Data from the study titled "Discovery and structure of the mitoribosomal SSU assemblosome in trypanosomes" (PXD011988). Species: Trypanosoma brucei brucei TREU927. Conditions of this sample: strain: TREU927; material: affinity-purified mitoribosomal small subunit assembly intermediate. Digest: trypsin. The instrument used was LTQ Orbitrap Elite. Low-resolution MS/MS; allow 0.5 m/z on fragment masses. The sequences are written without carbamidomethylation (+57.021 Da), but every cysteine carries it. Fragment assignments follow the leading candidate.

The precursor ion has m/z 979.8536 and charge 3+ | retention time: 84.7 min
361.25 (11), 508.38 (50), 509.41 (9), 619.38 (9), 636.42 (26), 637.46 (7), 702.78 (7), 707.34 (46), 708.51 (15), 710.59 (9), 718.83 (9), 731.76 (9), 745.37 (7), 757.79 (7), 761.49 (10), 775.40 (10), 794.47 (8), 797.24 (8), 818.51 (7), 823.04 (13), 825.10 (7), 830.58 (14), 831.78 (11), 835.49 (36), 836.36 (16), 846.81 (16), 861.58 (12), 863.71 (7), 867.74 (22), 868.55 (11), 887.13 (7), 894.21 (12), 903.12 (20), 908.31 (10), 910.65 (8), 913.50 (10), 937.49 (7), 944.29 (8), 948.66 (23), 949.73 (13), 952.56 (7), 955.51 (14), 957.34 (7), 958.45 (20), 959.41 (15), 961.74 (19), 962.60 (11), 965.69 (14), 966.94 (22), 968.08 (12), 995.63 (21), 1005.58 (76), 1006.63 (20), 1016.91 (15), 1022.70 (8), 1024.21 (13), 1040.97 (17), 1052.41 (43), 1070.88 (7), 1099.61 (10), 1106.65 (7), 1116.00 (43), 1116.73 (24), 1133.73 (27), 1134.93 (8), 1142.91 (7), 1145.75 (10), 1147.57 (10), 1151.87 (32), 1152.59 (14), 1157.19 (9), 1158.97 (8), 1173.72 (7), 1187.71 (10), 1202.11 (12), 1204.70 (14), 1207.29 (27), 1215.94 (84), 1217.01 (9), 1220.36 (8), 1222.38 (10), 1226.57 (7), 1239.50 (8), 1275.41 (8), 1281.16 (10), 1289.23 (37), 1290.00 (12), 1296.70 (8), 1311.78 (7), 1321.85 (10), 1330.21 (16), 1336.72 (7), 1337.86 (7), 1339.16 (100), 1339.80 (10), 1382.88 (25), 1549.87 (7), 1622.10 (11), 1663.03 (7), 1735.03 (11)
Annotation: 361.25 [y3]; 508.38 [y4]; 636.42 [y5]; 707.34 [y6]; 835.49 [y7]; 948.66 [y8]; 1005.58 [y9]; 1133.73 [y10]; 1204.70 [y11]; 887.13 [y17++]; 952.56 [b8]; 718.83 [b13++]; 1549.87 [b14]; 775.40 [b14++]; 1663.03 [b15]; 867.74 [b16++]; 903.12 [b17++]; 966.94 [b18++]; 995.63 [b19++]; 1052.41 [b20++]; 1116.00 [b21++]; 1151.87 [b22++]; 1215.94 [b23++]; 1289.23 [b24++]; 1339.16 [b25++]; 818.51 [y7-NH3]; 1187.71 [y11-NH3]; 823.04 [b15-H2O++]; 894.21 [b17-H2O++]; 509.41 [y4 isotope]; 637.46 [y5 isotope]; 708.51 [y6 isotope]; 836.36 [y7 isotope]; 949.73 [y8 isotope]; 1006.63 [y9 isotope]; 1134.93 [y10 isotope]
Interpretation: TLQHFPPMNVAEAILAAQGLQAQFVSR
P(correct): 0.99
Also possible: nothing close
Monoisotopic mass: 2936.5331 Da | Error: +2.0 ppm | Backbone bonds with an ion: 15 of 26 | Protein: Uncharacterized protein (Tb05.45E22.350, Q57Z41) | Position in protein: 225-251 | Protein's organism: Trypanosoma brucei